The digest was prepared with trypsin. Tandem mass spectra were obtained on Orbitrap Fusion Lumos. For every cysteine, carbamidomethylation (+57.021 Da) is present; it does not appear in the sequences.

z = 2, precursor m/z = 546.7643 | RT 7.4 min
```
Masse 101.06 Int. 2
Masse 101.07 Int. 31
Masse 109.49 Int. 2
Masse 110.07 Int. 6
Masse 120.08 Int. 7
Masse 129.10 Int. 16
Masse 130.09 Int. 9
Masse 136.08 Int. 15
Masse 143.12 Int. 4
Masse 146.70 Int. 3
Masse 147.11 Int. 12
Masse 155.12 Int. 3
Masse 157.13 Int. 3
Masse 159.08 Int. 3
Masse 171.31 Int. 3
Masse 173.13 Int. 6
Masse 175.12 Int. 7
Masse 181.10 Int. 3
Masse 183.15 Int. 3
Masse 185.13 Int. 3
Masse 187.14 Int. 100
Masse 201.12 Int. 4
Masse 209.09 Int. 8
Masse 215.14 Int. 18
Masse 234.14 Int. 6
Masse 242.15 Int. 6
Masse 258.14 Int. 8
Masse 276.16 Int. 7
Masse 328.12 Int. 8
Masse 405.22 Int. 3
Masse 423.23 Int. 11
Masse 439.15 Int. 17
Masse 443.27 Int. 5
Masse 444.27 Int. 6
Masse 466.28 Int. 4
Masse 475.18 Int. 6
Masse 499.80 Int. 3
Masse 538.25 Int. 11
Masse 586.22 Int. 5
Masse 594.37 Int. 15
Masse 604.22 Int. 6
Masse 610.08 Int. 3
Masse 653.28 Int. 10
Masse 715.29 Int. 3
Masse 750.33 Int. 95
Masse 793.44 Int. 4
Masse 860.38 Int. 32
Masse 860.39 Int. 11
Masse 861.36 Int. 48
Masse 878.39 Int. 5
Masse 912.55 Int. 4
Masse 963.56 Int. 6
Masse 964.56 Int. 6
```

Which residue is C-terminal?
Residue: lysine (K).

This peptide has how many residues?
Number of residues: 9.

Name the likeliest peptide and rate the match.
TLQPDDFEK [0.99]

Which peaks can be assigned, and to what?
147.11 -> y1 | 276.16 -> y2 | 423.23 -> y3 | 538.25 -> y4 | 653.28 -> y5 | 750.33 -> y6 | 878.39 -> y7 | 215.14 -> b2 | 129.10 -> y1-H2O | 130.09 -> y1-NH3 | 258.14 -> y2-H2O | 405.22 -> y3-H2O | 860.38 -> y7-H2O | 861.36 -> y7-NH3 | 187.14 -> a2 | 242.15 -> internal LQ | 328.12 -> internal PDD | 101.07 -> Imm-Q | 120.08 -> Imm-F